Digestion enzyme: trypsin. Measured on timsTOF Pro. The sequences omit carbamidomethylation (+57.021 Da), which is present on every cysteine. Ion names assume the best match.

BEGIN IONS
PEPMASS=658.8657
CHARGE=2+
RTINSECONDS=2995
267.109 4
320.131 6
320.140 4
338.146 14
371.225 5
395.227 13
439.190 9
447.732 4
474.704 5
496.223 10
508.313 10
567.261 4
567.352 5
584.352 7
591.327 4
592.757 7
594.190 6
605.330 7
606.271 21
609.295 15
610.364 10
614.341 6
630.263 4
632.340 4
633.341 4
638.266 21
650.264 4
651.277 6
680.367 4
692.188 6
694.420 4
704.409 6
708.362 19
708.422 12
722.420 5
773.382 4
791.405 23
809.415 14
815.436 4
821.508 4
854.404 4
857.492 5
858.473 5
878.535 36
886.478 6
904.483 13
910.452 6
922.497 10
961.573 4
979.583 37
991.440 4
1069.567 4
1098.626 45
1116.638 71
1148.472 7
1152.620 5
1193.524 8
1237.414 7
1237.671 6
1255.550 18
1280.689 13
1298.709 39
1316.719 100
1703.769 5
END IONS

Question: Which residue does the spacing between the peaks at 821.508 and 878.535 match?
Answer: Between the peaks lies a gap of 57.027, matching glycine (G), for which the residue mass is 57.021.

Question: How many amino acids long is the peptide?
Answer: Number of residues: 12.

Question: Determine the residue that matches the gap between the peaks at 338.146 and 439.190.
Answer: The difference is 101.044, which corresponds to threonine (T), residue mass 101.048.

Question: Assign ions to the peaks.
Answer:
| m/z | ion |
|---|---|
| 395.227 | y3 |
| 508.313 | y4 |
| 708.422 | y6 |
| 821.508 | y7 |
| 878.535 | y8 |
| 979.583 | y9 |
| 1116.638 | y10 |
| 338.146 | b3 |
| 439.190 | b4 |
| 496.223 | b5 |
| 609.295 | b6 |
| 708.362 | b7 |
| 809.415 | b8 |
| 922.497 | b9 |
| 1069.567 | b10 |
| 961.573 | y9-H2O |
| 1098.626 | y10-H2O |
| 614.341 | y11-H2O^2 |
| 320.131 | b3-H2O |
| 791.405 | b8-H2O |
| 904.483 | b9-H2O |
| 1152.620 | b11-H2O |
| 680.367 | a7 |
| 1316.719 | precursor |
| 267.109 | internal EH |
| 371.225 | internal TGLV |

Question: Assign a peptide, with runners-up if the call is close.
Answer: {"AEHTGLVTLFTK": "90%", "AEHTGLVTIFTK": "10%"}

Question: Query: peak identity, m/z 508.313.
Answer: m/z 508.313 represents y4, namely the last 4 residues (LFTK), charge 1+.

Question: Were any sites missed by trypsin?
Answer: Zero missed sites.